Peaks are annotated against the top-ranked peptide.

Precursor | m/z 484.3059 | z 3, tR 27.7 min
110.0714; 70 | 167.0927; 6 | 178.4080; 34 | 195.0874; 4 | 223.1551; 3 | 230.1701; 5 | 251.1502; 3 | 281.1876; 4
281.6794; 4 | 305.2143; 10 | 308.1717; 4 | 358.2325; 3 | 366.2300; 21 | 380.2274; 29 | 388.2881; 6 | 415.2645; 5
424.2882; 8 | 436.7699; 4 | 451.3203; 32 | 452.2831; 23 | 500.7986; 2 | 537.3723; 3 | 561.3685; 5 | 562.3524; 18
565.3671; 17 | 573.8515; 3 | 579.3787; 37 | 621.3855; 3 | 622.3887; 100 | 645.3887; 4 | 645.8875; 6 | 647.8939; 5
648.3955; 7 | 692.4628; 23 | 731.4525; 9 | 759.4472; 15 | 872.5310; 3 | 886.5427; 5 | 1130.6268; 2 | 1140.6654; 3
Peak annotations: y1 = 451.3203 | y2 = 579.3787 | y3 = 692.4628 | y4++ = 415.2645 | b3 = 622.3887 | b4 = 759.4472 | b4++ = 380.2274 | b5 = 872.5310 | b5++ = 436.7699 | b6++ = 500.7986 | y2-H2O = 561.3685 | y2-NH3 = 562.3524 | y2-NH3++ = 281.6794 | a4 = 731.4525 | int LH-CO = 223.1551 | int LH = 251.1502 | immonium H = 110.0714 | cleaved tag = 305.2143
Peptide: [TMTpro]-GFLHLQK[TMTpro]
Confidence in the match: medium
Observed mass: 1449.896 Da

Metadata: Taxon: Homo sapiens. The peptides result from digestion with trypsin. Precursors were fragmented using HCD; instrument: Orbitrap Fusion Lumos.